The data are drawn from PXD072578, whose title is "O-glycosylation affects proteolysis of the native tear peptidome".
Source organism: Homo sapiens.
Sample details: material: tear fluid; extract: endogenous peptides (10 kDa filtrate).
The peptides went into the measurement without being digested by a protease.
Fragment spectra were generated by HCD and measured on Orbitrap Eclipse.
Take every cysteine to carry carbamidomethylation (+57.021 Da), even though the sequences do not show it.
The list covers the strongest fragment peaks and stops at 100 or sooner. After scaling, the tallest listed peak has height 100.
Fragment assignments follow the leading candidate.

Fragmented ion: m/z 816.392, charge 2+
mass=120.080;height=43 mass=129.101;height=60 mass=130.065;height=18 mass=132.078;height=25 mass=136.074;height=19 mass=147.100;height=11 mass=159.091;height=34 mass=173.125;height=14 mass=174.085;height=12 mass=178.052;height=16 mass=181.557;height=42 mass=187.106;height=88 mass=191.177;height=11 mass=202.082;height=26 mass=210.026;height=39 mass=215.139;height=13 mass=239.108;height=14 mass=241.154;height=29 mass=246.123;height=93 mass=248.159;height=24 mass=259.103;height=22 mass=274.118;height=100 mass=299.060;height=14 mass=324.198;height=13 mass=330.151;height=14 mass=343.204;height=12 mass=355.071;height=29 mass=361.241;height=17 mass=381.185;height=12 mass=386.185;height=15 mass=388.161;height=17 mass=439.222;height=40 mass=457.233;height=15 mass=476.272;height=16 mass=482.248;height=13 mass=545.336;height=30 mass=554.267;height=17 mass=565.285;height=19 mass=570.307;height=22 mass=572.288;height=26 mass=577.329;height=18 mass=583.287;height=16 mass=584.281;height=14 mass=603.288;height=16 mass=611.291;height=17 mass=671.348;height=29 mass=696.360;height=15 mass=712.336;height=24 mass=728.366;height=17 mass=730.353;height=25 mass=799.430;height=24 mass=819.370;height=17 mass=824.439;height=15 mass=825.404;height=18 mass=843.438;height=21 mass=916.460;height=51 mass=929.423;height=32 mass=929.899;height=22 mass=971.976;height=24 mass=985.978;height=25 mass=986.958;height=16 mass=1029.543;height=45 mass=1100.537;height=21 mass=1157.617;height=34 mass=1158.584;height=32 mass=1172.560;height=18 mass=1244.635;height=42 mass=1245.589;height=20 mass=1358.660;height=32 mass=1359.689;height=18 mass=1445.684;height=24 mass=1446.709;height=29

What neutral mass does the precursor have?
By the relation M = (m/z − 1.00728) × 2, M is 1630.769 Da.

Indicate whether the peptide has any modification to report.
Modifications to report: none.

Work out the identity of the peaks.
187.106 y2, 572.288 y5, 671.348 y6, 728.366 y7, 916.460 y9, 1029.543 y10, 1157.617 y12, 1244.635 y13, 1358.660 y14, 274.118 b2, 388.161 b3, 1445.684 b14, 554.267 y5-H2O, 570.307 y12-H2O^2, 246.123 a2, 259.103 internal NSG, 381.185 internal SGVH, 386.185 internal HTF, 120.080 Imm-F, 159.091 Imm-W

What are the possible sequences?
{"SWNSGALTSGVHTFPA": 0.99}

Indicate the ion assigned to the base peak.
m/z 274.118 represents b2, namely the first 2 residues (SW), charge 1+.

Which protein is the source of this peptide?
Immunoglobulin gamma-1 heavy chain (P0DOX5), residues 159 to 174; number of other genes with the same peptide: 4.

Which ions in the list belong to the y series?
y2, y5, y6, y7, y9, y10, y12, y13 and y14.